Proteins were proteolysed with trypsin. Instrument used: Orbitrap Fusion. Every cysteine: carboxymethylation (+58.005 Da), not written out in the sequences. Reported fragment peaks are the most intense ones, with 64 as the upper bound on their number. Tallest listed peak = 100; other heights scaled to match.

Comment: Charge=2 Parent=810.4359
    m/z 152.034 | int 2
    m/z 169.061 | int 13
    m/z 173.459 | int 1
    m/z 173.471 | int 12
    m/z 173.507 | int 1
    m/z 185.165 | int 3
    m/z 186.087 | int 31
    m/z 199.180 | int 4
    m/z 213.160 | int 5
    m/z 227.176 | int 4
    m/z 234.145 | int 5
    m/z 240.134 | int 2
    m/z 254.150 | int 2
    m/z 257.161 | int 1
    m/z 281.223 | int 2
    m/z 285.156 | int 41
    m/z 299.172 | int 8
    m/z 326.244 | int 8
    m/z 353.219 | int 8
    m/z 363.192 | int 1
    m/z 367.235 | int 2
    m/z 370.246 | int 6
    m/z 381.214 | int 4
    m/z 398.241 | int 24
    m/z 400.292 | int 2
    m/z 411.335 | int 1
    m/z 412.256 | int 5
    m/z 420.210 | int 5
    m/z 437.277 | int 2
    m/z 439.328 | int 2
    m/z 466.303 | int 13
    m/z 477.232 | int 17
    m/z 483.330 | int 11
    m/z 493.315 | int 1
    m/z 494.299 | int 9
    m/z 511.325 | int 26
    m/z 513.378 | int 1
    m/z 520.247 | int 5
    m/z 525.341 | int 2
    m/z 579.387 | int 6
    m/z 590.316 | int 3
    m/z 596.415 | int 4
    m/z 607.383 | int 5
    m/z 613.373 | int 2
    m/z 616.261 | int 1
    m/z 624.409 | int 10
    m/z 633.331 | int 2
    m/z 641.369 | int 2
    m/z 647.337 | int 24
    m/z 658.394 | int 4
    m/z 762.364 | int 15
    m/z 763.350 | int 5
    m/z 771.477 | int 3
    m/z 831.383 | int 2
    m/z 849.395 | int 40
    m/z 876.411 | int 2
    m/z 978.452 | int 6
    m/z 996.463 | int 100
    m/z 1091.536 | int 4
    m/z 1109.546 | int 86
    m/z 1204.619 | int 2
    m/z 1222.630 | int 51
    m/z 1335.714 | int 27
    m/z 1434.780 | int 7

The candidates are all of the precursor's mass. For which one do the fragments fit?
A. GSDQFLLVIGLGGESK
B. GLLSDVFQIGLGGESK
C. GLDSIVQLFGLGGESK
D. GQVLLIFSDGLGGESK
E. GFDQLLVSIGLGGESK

It is D, GQVLLIFSDGLGGESK. A count of matched b and y ions gives 6 for A, 6 for B, 6 for C, 19 for D and 6 for E.

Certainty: confident
Peak identities: 234.145 [y2], 363.192 [y3], 420.210 [y4], 477.232 [y5], 590.316 [y6], 647.337 [y7], 762.364 [y8], 849.395 [y9], 996.463 [y10], 1109.546 [y11], 1222.630 [y12], 1335.714 [y13], 1434.780 [y14], 186.087 [b2], 285.156 [b3], 398.241 [b4], 511.325 [b5], 624.409 [b6], 771.477 [b7], 831.383 [y9-H2O], 978.452 [y10-H2O], 1091.536 [y11-H2O], 1204.619 [y12-H2O], 169.061 [b2-NH3], 381.214 [b4-NH3], 493.315 [b5-H2O], 494.299 [b5-NH3], 607.383 [b6-NH3], 257.161 [a3], 370.246 [a4], 483.330 [a5], 596.415 [a6], 185.165 [int. VL-CO], 199.180 [int. LL-CO], 213.160 [int. VL], 227.176 [int. LL], 326.244 [int. VLL], 439.328 [int. VLLI]